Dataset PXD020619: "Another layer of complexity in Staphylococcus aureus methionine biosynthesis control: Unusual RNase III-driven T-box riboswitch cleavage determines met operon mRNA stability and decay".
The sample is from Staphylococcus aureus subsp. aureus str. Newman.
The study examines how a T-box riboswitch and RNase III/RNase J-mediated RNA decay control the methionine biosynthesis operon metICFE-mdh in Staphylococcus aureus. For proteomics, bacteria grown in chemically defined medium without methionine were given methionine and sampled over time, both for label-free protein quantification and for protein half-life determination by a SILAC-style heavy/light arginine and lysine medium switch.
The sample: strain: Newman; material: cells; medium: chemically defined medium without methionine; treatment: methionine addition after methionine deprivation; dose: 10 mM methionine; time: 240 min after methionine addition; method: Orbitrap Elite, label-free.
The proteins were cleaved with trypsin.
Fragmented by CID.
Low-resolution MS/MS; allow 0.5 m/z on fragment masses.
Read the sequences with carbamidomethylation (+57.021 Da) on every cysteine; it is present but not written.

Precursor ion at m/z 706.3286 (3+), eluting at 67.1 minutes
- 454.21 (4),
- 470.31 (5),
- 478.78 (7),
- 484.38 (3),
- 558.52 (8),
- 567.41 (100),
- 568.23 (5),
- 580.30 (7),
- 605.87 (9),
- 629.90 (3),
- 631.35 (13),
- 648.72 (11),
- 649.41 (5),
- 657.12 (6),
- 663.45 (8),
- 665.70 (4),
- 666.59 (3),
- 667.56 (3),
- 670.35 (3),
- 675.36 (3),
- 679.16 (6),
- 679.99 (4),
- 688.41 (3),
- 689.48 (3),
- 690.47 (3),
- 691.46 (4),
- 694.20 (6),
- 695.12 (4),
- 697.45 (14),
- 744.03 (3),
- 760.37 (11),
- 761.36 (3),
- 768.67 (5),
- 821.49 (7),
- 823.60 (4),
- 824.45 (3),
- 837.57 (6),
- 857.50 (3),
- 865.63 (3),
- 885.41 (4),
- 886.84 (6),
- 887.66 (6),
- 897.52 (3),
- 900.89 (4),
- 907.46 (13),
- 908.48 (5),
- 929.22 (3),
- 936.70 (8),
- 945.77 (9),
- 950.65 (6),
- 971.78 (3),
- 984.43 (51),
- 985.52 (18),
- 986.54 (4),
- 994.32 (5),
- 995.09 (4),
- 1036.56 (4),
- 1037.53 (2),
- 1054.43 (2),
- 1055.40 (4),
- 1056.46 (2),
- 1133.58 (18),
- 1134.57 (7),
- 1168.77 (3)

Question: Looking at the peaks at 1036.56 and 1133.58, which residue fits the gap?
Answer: The residue mass of proline (P) is 97.05, which matches the gap of 97.02.

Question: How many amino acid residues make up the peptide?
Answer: Peptide length = 18 residues.

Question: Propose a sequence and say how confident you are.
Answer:
1. VKGNCDFYPEFENEAVAK | 99%

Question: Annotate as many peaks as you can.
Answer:
y_10^2+ 567.41
b_8 984.43
y_10 1133.58
b_8 M+1 985.52
y_8 907.46
y_6 631.35
y_11^2+ 648.72
y_7 760.37
y_16^2+ 945.77
b_10^2+ 605.87
y_10 M+1 1134.57
y_8 M+1 908.48
b_15^2+ 900.89
y_9 1036.56
y_7 M+1 761.36
y_9 M+1 1037.53

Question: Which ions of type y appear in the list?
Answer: y6, y7, y8, y9, y10, y11 and y16.

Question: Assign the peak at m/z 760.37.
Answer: That peak, m/z 760.37, is y_7: the last 7 residues (ENEAVAK), charge 1+.

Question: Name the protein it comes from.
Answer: Phosphoesterase (NWMN_1065, A0A0H3K885), residues 51 to 68.

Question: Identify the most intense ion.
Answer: The ion observed at m/z 567.41 is y_10^2+. It represents the last 10 residues (PEFENEAVAK), charge 2+.